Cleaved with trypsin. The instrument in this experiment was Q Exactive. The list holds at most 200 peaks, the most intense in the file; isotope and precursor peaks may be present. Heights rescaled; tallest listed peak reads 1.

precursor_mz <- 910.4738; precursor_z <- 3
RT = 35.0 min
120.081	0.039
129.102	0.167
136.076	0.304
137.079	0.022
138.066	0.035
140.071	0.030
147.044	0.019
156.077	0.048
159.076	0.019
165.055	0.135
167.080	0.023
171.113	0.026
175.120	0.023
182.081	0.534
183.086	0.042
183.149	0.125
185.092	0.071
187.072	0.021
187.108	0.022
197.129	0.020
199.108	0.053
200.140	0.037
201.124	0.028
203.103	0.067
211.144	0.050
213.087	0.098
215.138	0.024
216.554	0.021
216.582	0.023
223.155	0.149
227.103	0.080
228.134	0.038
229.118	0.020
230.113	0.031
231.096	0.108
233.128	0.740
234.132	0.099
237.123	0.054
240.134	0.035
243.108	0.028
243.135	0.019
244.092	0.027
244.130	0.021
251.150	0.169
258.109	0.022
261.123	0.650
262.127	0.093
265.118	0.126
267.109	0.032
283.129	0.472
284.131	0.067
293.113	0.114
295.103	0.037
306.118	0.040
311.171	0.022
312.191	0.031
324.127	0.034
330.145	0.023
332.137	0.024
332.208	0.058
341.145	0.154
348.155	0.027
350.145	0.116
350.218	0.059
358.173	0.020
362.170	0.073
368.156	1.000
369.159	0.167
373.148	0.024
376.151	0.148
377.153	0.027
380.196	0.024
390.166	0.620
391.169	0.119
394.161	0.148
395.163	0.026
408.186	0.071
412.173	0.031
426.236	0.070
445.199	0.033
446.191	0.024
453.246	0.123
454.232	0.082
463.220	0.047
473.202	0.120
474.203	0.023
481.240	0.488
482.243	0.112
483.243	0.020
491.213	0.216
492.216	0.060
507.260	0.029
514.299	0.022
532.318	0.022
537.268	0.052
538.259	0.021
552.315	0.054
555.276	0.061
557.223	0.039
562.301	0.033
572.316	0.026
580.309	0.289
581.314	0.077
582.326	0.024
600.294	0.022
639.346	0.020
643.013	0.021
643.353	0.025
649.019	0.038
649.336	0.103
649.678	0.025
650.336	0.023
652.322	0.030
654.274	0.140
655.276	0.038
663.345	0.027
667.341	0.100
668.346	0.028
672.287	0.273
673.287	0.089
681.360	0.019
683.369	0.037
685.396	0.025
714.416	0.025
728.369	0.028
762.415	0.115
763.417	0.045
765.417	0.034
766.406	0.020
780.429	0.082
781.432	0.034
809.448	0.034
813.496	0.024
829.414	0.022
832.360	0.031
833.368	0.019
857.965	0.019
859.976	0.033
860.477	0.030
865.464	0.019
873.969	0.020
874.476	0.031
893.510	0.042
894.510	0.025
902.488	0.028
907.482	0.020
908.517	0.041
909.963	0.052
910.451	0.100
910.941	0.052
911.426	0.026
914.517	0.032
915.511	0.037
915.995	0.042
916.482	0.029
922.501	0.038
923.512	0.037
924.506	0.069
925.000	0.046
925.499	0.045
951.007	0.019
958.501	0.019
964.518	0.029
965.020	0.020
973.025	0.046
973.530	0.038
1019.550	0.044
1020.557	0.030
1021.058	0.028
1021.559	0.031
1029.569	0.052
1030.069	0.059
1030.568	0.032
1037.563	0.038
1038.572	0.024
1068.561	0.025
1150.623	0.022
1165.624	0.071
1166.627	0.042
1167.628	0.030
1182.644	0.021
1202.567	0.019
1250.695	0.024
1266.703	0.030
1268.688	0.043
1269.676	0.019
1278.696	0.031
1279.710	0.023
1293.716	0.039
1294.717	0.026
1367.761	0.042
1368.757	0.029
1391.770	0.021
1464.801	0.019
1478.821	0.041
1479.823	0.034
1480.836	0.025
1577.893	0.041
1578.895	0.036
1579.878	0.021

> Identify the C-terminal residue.
Y = tyrosine.

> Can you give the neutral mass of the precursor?
By the relation M = (m/z − 1.00728) × 3, M is 2728.400 Da.

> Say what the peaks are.
ion	m/z
y1	182.08
y2	283.13
y3	412.17
y5	672.29
b2	231.10
b3	368.16
b4	481.24
b5	580.31
b6	667.34
b7	780.43
b8	908.52
b9	1037.56
b10	1165.62
b11	1293.72
b15 2+	873.97
b16 2+	924.51
b17 2+	973.03
b18 2+	1029.57
y2-H2O	265.12
y3-H2O	394.16
y4-H2O	557.22
y5-H2O	654.27
b2-H2O	213.09
b3-H2O	350.15
b5-H2O	562.30
b6-H2O	649.34
b7-H2O	762.42
b9-H2O	1019.55
b15-NH3 2+	865.46
b17-NH3 2+	964.52
b20-H2O 2+	1150.62
a2	203.10
a4	453.25
a5	552.32
a6	639.35
int(TP-CO)	171.11
int(PI-CO)	183.15
int(VS)	187.11
int(IT-H2O)	197.13
int(TP)	199.11
int(NI-CO)	200.14
int(SL)	201.12
int(PI)	211.14
int(IT)	215.14
int(HI-CO)	223.16
int(PE)	227.10
int(NI)	228.13
int(EQ-CO)	230.11
int(PY-CO)	233.13
int(EN)	244.09
int(HI)	251.15
int(EQ)	258.11
int(PY)	261.12
int(EH)	267.11
int(YE)	293.11
int(ITP)	312.19
int(PEN)	341.15
int(HIV)	350.22
int(EHI)	380.20
int(PYE)	390.17
int(NITP)	426.24
int(PENI)	454.23
int(PYET)	491.21
int(KEQK)	514.30
int(PENIT)	555.28
immonium Y	136.08
immonium Y 13C	137.08
y1 13C	183.09
int(PY-CO) 13C	234.13
int(PY) 13C	262.13
y2 13C	284.13
b3 13C	369.16
int(PYE) 13C	391.17
y3-H2O 13C	395.16
b4 13C	482.24
b4 13C2	483.24
int(PYET) 13C	492.22
b5 13C	581.31
b6-H2O 13C	650.34
y5-H2O 13C	655.28
b6 13C	668.35
y5 13C	673.29
b7-H2O 13C	763.42
b7 13C	781.43
b15 2+ 13C	874.48
b16 2+ 13C	925.00
b16 2+ 13C2	925.50
b17-NH3 2+ 13C	965.02
b17 2+ 13C	973.53
b9-H2O 13C	1020.56
b9-H2O 13C2	1021.56
b18 2+ 13C	1030.07
b18 2+ 13C2	1030.57
b9 13C	1038.57
b10 13C	1166.63
b10 13C2	1167.63
b11 13C	1294.72

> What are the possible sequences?
TEHIVSLKEQKPENITPIPYETY 0.99

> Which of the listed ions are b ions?
b2, b3, b4, b5, b6, b7, b8, b9, b10, b11, b15, b16, b17 and b18.

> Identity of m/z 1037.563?
At m/z 1037.563: b9, corresponding to the first 9 residues (TEHIVSLKE), charge 1+.